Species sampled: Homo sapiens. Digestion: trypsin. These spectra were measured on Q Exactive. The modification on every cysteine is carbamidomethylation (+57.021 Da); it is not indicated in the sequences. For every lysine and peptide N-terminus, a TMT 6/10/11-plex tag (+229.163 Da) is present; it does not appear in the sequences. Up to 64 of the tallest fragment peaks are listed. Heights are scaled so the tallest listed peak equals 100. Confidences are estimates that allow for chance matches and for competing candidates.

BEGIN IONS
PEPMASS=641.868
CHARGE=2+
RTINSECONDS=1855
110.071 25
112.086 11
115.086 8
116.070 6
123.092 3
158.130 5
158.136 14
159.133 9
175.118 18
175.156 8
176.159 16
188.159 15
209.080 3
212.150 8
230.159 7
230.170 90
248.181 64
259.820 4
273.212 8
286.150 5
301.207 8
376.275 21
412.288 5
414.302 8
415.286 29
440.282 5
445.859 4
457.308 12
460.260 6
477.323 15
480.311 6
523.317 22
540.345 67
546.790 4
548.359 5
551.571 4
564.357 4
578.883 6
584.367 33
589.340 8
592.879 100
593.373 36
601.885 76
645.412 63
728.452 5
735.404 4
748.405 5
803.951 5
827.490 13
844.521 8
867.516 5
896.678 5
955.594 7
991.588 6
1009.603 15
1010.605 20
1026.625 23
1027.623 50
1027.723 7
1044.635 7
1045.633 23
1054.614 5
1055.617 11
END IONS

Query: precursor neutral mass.
1281.721 Da = 2 × (m/z − 1.00728).

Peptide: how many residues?
7 amino acid residues.

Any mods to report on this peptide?
Yes, the following: phosphorylation on T3.

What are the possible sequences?
ART(+79.97)PATK (firm)

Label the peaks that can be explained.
{"376.275": "y1", "477.323": "y2", "548.359": "y3", "645.412": "y4", "301.207": "b1", "457.308": "b2", "728.452": "y5-H3PO4", "440.282": "b2-NH3", "540.345": "b3-H3PO4", "273.212": "a1", "592.879": "precursor-H3PO4²⁺", "112.086": "Imm-R-NH3", "230.170": "tag ion"}

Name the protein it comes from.
Eukaryotic translation initiation factor 4 gamma 1 (EIF4G1, Q04637), residues 1177 to 1183.

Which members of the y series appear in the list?
y1, y2, y3 and y4.

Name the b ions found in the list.
b1 and b2.